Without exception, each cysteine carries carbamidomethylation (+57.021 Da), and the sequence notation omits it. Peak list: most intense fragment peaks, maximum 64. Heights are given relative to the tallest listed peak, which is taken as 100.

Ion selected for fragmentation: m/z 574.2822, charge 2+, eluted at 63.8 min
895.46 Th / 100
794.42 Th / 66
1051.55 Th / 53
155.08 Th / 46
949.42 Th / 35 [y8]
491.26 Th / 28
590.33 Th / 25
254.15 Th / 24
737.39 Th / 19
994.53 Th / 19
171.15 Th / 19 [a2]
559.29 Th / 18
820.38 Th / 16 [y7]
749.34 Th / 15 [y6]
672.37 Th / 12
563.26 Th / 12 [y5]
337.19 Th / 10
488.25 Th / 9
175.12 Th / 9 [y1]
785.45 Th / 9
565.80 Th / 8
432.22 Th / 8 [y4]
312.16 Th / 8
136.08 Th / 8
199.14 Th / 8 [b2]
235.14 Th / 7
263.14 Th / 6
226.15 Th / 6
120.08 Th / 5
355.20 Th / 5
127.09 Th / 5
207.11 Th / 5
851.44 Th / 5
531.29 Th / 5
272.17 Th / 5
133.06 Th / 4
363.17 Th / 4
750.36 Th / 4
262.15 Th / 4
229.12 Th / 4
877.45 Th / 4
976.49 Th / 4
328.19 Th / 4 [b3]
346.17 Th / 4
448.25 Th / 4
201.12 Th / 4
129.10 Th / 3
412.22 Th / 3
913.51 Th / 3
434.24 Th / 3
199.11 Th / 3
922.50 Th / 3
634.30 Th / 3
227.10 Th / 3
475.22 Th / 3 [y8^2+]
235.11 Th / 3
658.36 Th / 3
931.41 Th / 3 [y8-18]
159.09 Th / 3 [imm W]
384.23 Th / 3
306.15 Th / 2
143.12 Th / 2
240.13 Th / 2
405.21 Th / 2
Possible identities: {"VVEAWMGAER": "99%"}
PTMs: none
Monoisotopic mass: 1146.5492 Da
Precursor mass error: +0.6 ppm
Bonds covered: 6 of 9
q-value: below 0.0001
Protein match: Dihydropteroate synthase (folP1, P9WND1)
Location: 266-275
Organism: Mycobacterium tuberculosis
Order not fixed by the main ion series: G7-E9
Looks chimeric with: AYQLLAPESR, charge 2, m/z 574.31; its peaks: 235.11 -> b2, 262.15 -> y2, 363.17 -> b3, 488.25 -> y4, 559.29 -> y5, 672.37 -> y6, 785.45 -> y7, 913.51 -> y8

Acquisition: Material from Mycobacterium tuberculosis H37Rv was analysed. Proteolysis was carried out with trypsin. Instrument = Orbitrap Eclipse.